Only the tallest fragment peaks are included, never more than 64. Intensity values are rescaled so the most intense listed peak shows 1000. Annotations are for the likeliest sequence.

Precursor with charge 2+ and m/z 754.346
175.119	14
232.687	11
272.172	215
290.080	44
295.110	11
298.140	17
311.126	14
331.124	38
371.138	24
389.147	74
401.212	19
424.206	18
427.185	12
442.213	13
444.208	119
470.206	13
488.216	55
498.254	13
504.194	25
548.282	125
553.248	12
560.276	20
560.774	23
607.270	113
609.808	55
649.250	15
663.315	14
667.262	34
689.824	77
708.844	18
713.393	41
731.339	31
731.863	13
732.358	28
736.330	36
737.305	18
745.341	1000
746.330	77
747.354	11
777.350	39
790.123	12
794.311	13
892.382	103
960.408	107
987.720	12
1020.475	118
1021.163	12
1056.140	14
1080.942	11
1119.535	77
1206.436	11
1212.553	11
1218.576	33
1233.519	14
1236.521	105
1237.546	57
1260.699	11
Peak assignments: y1 +R (175.12) | y2 +P (272.17) | y3 +E (401.21) | y4 +F (548.28) | y5 +D (663.32) | y6 +N (777.35) | y7 +D (892.38) | y8 +K (1020.48) | y9 +V (1119.54) | y9^2 (560.28) | y10^2 +V (609.81) | y11^2 +C(cam) (689.82) | b2 +EC(cam) (290.08) | b3 +V (389.15) | b4 +V (488.22) | b6 +KD (731.34) | b8 +ND (960.41) | b10 +FE (1236.52) | b3-H2O (371.14) | b4-H2O (470.21) | prec-H2O^2 (745.34) | y9^2 iso1 (560.77)
Plausible peptides:
1) EC(cam)VVKDNDFEPR (prob. 99%)
Modifications: carbamidomethylation on C2 | Molecular formula: C63H98N18O23S | Matched intensity: 72% | Bonds covered: 11 of 11

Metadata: Experimental condition: run type: standard. Spectra were acquired by HCD fragmentation. These are synthetic peptides, not a digest.